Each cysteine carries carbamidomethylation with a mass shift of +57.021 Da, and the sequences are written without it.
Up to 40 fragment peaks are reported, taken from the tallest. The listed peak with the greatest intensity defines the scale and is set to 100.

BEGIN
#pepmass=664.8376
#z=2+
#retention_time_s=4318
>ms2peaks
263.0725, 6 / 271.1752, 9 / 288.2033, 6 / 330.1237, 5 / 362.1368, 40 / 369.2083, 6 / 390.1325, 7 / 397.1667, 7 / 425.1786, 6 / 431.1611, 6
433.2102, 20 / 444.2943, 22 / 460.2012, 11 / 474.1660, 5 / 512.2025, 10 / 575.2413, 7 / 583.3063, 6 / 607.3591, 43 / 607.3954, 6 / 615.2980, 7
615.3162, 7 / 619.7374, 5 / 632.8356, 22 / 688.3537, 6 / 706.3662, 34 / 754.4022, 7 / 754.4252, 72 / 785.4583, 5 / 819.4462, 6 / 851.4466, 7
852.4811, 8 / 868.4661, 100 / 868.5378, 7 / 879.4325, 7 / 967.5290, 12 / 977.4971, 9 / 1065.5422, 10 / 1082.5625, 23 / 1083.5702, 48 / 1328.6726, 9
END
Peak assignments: 271.18 is y2-NH3+, 288.20 is y2+, 362.14 is b3+, 369.21 is y6-NH3++, 425.18 is internal-NFY, 444.29 is y4+, 575.24 is b5+, 583.31 is y10-CH4SO++, 607.36 is y5+, 615.30 is y10++, 632.84 is p-CH4SO++, 754.43 is y6+, 851.45 is y7-NH3+, 868.47 is y7+, 967.53 is y8+, 1065.54 is y9-NH3+, 1082.56 is y9+, 1328.67 is p+
Candidates, best first:
1. VM(+15.99)DVNFYGVIR - 99%
PTMs: oxidation on M2 | Theoretical neutral mass: 1327.6595 Da | Explained intensity: 64% | Precursor neutral mass: 1327.661 Da

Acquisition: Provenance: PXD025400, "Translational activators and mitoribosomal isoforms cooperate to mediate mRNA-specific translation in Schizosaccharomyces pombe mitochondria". The sample was obtained from Schizosaccharomyces pombe 927. Experimental condition: material: mitochondria; extract: anti-cMyc immunoprecipitate. Proteolysis: trypsin. Data were collected on timsTOF Pro.